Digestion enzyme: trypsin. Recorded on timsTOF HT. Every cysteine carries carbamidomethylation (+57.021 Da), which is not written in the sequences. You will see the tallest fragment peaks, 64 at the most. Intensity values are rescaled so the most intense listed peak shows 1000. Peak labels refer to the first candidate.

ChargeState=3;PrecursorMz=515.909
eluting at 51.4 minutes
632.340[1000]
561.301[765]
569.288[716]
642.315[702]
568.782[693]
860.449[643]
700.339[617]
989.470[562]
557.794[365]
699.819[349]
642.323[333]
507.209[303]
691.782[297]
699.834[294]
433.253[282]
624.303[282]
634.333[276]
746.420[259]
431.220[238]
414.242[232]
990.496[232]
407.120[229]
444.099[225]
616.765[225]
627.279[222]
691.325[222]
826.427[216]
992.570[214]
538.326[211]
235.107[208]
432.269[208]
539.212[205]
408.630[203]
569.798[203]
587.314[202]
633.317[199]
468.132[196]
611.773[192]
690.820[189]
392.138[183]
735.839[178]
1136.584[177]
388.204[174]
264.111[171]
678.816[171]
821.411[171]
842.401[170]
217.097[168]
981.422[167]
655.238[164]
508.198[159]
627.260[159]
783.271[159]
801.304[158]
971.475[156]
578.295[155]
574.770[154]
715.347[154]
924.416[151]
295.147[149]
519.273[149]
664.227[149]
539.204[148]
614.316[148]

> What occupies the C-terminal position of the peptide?
The residue is lysine (K).

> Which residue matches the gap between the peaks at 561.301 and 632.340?
Peak-to-peak difference 71.039; matches alanine (A), residue mass 71.037.

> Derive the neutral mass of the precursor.
1544.705 Da, calculated as (m/z − 1.00728) × 3.

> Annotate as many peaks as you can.
561.301 [y_4] | 632.340 [y_5] | 860.449 [y_7] | 568.782 [y_9++] | 642.315 [y_10++] | 699.834 [y_11++] | 801.304 [b_6] | 414.242 [y_3-H2O] | 614.316 [y_5-H2O] | 971.475 [y_8-H2O] | 633.317 [y_10-H2O++] | 690.820 [y_11-H2O++] | 691.325 [y_11-NH3++] | 235.107 [a_2] | 539.212 [int(DFFE)] | 569.288 [y_9++ isotope]

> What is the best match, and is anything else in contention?
FDFFEDLAEERK, 0.99

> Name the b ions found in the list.
b6.

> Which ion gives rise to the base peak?
Peak at m/z 632.340, assigned y_5: the last 5 residues (AEERK), charge 1+.

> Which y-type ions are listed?
y4, y5, y7, y9, y10 and y11.

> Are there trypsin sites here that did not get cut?
1 altogether: after R11.